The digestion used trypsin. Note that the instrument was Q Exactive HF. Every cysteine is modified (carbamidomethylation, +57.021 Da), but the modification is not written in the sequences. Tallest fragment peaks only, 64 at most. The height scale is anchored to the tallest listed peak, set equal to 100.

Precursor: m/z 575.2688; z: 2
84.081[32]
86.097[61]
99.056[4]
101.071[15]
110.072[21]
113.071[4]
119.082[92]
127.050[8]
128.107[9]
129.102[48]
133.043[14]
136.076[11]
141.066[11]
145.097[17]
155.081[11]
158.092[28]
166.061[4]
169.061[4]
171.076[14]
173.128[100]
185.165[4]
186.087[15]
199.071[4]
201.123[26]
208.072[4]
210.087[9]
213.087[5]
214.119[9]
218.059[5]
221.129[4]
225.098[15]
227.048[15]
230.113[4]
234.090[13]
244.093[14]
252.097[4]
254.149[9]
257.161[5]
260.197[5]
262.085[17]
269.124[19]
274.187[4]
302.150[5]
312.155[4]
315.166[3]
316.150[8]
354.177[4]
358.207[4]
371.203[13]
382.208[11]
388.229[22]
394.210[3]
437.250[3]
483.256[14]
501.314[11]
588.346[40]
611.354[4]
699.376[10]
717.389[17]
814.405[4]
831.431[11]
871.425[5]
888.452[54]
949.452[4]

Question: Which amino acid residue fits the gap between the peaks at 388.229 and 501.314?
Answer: Peak-to-peak difference 113.085; matches leucine or isoleucine (L/I), residue mass 113.084.

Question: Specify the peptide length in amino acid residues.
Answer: The peptide has 10 residues.

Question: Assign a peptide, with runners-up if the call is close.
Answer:
* TCGNESINVR | 99%

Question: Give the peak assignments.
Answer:
  86.097 Imm-L/I
  133.043 Imm-C(cam)
  158.092 y1-NH3+
  234.090 a2+
  257.161 y2-NH3+
  262.085 b2+
  274.187 y2+
  315.166 internal SIN
  371.203 y3-NH3+
  388.229 y3+
  501.314 y4+
  588.346 y5+
  699.376 y6-H2O+
  717.389 y6+
  814.405 y7-NH3+
  831.431 y7+
  871.425 y8-NH3+
  888.452 y8+

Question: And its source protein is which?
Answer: Chromatin structure-remodeling complex protein RSC8 (RSC8, P43609), residues 262 to 271.

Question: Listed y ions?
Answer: y2, y3, y4, y5, y6, y7 and y8.

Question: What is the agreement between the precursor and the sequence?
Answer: A theoretical m/z of 575.2695 puts the error at -1.2 ppm.

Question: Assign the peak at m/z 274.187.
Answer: At m/z 274.187 the ion is y2+, which denotes the last 2 residues (VR), charge 1+.